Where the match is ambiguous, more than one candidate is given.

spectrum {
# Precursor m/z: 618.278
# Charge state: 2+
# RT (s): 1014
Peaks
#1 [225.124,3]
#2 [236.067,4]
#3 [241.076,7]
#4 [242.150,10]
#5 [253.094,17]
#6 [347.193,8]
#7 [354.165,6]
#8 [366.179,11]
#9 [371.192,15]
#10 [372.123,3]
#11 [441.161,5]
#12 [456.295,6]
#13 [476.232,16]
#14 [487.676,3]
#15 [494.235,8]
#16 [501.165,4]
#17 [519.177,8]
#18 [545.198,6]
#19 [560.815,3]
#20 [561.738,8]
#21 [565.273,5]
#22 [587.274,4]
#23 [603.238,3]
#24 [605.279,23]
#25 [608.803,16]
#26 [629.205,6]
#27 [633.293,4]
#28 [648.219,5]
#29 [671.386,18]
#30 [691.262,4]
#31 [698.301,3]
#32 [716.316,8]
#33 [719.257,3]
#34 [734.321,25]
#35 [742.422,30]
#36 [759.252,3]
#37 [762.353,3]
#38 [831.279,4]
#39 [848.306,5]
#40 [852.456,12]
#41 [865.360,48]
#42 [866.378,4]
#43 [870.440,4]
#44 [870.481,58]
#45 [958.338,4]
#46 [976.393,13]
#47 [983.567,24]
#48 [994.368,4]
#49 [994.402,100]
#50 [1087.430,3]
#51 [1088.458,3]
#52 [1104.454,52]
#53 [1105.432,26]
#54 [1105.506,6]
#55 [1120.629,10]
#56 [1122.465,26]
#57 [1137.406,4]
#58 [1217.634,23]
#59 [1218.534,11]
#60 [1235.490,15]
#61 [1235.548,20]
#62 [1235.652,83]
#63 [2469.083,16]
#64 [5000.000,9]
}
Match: IQEMEEEAEK (very high)
Elemental formula: C50H82N12O22S; Matched intensity: 46%; Measured neutral mass: 1234.541 Da; Order taken from the database: A8-K10
Labelled peaks:
y3: 347.19
y4: 476.23
y5: 605.28
y6: 734.32
y7: 865.36
y8: 994.40
y9: 1122.47
y9^2: 561.74
b2: 242.15
b3: 371.19
y5-18: 587.27
y6-18: 716.32
y8-18: 976.39
y9-18: 1104.45
y9-17: 1105.43
b2-17: 225.12
b3-17: 354.17
p: 1235.55
internal-EMEE: 519.18

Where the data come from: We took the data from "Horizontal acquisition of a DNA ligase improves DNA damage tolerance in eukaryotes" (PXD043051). The sample was sourced from Adineta vaga. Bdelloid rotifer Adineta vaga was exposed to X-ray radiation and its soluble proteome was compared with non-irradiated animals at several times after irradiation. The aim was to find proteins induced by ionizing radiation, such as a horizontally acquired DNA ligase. Experimental condition: material: whole animal soluble protein extract. Proteins were subjected to digestion with trypsin. Measured on timsTOF Pro.